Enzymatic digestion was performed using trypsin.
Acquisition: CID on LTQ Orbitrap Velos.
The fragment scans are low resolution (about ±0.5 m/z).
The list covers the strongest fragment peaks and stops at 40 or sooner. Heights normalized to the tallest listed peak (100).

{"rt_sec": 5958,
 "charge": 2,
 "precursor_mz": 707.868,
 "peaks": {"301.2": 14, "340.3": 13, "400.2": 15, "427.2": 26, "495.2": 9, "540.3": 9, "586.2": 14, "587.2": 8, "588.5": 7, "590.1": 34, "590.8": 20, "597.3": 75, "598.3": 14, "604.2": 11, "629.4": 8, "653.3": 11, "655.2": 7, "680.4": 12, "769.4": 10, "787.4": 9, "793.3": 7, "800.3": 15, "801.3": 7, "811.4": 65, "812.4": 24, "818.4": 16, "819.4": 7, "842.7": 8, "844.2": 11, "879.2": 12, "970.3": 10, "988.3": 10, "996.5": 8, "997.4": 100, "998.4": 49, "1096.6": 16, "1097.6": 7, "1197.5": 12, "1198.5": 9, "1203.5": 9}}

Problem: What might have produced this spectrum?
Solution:
* GC[Carbamidomethyl]TVWLTGLSGAGK[Label:13C(6)15N(2)], probability 0.99

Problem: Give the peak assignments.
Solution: 340.3: y4, 427.2: y5, 540.3: y6, 597.3: y7, 811.4: y9, 997.4: y10, 1096.6: y11, 1197.5: y12, 604.2: b5, 818.4: b7, 988.3: b9, 1203.5: b12, 793.3: y9-H2O, 301.2: b3-H2O, 400.2: b4-H2O, 586.2: b5-H2O, 800.3: b7-H2O, 970.3: b9-H2O, 598.3: y7 13C, 801.3: b7-H2O 13C, 812.4: y9 13C, 819.4: b7 13C, 998.4: y10 13C, 1097.6: y11 13C, 1198.5: y12 13C

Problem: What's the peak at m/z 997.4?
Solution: The signal at m/z 997.4 is annotated y10: the last 10 residues (WLTGLSGAGK), charge 1+.

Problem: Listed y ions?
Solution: y4, y5, y6, y7, y9, y10, y11 and y12.

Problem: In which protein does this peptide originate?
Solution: Bifunctional 3'-phosphoadenosine 5'-phosphosulfate synthase 1 (PAPSS1, O43252), residues 52 to 65; it is shared, with other genes numbering 1.